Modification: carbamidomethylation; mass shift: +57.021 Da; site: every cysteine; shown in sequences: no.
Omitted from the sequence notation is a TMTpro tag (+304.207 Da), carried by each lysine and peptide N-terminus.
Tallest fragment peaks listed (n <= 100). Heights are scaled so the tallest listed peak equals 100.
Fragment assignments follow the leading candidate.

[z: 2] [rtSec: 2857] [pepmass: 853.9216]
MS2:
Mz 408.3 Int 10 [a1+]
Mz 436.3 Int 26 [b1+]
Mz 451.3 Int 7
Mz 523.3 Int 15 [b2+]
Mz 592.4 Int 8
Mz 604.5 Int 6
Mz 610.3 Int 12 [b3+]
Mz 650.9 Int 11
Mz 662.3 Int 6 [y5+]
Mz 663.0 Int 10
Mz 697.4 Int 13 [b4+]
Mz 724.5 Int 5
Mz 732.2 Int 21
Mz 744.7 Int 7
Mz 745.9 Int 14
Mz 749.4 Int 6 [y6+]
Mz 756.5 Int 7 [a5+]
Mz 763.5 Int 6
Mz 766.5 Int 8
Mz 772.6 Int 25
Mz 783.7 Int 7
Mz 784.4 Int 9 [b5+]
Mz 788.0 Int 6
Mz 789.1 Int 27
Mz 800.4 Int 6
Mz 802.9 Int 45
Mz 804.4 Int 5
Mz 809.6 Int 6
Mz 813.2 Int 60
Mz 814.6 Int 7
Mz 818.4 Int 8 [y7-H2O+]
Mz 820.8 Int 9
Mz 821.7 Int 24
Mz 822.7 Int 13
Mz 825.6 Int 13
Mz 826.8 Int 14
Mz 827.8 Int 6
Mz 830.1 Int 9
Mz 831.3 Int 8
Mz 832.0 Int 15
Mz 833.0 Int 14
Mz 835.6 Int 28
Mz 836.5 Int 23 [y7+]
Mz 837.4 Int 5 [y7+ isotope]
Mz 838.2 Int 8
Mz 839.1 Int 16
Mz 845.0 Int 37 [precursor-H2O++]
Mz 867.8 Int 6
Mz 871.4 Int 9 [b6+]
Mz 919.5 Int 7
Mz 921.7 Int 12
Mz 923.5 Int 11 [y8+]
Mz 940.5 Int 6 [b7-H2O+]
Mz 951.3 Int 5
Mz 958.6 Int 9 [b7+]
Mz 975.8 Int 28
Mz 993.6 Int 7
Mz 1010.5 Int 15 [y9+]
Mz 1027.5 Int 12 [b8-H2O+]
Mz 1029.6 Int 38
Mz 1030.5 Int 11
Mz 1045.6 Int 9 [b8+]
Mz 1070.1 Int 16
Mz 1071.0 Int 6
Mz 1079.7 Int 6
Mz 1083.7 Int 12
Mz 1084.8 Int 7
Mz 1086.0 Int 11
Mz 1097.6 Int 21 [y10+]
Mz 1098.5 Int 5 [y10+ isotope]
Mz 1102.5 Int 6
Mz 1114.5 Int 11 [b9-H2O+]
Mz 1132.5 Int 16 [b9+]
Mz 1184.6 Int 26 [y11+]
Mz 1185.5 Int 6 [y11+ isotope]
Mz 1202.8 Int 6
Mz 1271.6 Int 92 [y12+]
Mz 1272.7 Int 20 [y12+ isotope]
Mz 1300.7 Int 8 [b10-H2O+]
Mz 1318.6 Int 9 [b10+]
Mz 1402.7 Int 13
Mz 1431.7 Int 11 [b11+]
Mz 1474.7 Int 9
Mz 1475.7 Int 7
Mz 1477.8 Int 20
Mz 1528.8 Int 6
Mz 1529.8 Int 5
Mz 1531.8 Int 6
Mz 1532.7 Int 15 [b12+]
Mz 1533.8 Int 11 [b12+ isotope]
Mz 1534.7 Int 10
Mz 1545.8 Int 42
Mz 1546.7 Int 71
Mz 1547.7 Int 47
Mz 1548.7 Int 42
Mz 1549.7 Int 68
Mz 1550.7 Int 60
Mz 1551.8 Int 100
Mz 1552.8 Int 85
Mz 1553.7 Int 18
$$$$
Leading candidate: MSSSSSSSSWLTR
Confidence: 0.99
Monoisotopic mass: 1705.8266 Da
Bonds covered: 12 of 12
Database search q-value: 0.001
From protein: Emerin (EMD, P50402)
Peptide ends: one end was not made by the enzyme
Order taken from the database: none

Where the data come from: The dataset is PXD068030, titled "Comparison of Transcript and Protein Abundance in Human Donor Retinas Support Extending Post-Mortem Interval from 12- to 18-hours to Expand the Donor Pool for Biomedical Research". Origin (species): Homo sapiens. Sample details: material: retina (macular punch inferior to fovea); mixed in multiplex: post-mortem interval 12 h and 18 h, 7 donors; fraction: high pH fraction 27% acetonitrile. Digestion protease: trypsin. Peptides were fragmented with CID and the spectra were recorded on Orbitrap Eclipse. Expect fragment mass errors of up to 0.5 m/z.